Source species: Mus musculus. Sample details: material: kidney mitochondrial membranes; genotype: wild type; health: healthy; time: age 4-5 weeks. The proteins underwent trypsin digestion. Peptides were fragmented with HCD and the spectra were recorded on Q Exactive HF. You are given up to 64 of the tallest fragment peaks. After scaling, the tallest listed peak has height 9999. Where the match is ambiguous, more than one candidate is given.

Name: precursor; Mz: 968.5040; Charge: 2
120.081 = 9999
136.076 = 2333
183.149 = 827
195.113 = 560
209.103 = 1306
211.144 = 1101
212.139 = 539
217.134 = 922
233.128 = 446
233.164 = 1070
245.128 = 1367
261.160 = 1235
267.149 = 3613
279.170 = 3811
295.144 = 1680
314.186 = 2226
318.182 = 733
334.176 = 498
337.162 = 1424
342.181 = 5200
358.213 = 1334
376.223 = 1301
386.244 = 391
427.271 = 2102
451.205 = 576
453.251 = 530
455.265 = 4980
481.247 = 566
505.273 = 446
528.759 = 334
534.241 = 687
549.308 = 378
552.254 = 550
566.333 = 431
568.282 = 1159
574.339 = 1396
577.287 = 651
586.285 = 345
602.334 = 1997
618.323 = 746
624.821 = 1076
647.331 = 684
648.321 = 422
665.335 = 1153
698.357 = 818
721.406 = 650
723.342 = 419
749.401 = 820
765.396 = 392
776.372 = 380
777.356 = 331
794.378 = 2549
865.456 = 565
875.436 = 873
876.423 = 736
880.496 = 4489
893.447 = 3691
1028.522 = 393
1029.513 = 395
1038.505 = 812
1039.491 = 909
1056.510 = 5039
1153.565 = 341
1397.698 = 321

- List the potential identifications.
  {"AHQNTLEVYPPFLFFL": "99%"}

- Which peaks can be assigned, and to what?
  120.081 imm. F, 136.076 imm. Y, 195.113 internal-PP, 209.103 b2, 217.134 internal-PF-CO, 245.128 internal-PF, 261.160 y2-H2O, 267.149 internal-FF-CO, 279.170 y2, 295.144 internal-FF, 337.162 b3, 342.181 internal-PPF, 358.213 internal-PFL, 451.205 b4, 455.265 internal-PPFL, 528.759 b9++, 534.241 b5-H2O, 552.254 b5, 568.282 b10-H2O++, 577.287 b10++, 602.334 internal-PPFLF, 647.331 b6-H2O, 665.335 b6, 749.401 internal-PPFLFF, 776.372 b7-H2O, 777.356 b7-NH3, 794.378 b7, 865.456 a8, 875.436 b8-H2O, 876.423 b8-NH3, 880.496 y7, 893.447 b8, 1028.522 a9, 1038.505 b9-H2O, 1039.491 b9-NH3, 1056.510 b9, 1153.565 b10

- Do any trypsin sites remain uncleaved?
  None.

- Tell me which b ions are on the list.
  b2, b3, b4, b5, b6, b7, b8, b9 and b10.